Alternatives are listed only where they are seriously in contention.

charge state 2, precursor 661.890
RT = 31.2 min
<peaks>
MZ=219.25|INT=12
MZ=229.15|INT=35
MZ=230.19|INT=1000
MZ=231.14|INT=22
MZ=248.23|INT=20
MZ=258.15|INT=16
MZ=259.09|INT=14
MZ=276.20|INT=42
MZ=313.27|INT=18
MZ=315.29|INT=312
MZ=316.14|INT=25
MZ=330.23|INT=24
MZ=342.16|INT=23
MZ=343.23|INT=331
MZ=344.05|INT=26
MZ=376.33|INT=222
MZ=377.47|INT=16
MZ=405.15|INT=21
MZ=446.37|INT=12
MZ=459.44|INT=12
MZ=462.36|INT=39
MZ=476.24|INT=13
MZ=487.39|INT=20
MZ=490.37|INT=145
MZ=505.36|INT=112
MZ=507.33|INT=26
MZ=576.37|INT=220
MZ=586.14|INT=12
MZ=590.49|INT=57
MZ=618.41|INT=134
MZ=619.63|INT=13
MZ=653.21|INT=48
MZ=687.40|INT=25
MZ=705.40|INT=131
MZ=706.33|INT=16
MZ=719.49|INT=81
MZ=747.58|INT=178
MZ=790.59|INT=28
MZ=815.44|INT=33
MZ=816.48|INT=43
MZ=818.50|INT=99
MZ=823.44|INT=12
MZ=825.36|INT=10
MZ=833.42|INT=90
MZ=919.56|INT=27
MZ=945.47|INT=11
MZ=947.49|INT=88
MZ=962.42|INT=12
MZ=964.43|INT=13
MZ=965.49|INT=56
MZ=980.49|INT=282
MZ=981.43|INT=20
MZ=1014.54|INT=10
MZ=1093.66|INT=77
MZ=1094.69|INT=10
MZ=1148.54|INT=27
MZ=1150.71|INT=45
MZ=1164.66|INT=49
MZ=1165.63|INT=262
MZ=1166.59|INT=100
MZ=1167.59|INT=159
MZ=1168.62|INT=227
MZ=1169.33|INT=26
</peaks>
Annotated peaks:
m/z 376.33: y1 +K(tmt)
m/z 505.36: y2 +E
m/z 576.37: y3 +A
m/z 705.40: y4 +E
m/z 833.42: y5 +Q
m/z 980.49: y6 +F
m/z 343.23: b1 +(tmt)-I
m/z 490.37: b2 +F
m/z 618.41: b3 +Q
m/z 747.58: b4 +E
m/z 818.50: b5 +A
m/z 947.49: b6 +E
m/z 687.40: y4-H2O
m/z 815.44: y5-H2O
m/z 816.48: y5-NH3
m/z 315.29: a1
m/z 462.36: a2
m/z 590.49: a3
m/z 719.49: a4
m/z 919.56: a6
m/z 377.47: y1 isotope
m/z 706.33: y4 isotope
m/z 981.43: y6 isotope
Best match: (tmt)-IFQEAEK(tmt)
Assignment confidence: confident, 99%
Close rivals: none
Modifications: a TMT 6/10/11-plex tag on the N-terminus and a TMT 6/10/11-plex tag on K7
Elemental formula: C55[13C]8H101N11[15N]2O17
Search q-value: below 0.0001
Order taken from the database: none

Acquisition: Material from Mus musculus was analysed. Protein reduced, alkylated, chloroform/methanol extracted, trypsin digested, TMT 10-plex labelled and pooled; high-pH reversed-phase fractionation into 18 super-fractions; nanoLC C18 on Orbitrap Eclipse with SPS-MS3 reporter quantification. Peptides were produced with trypsin as the protease. The spectra were recorded on Orbitrap Eclipse. The fragment scans are low resolution (about ±0.5 m/z).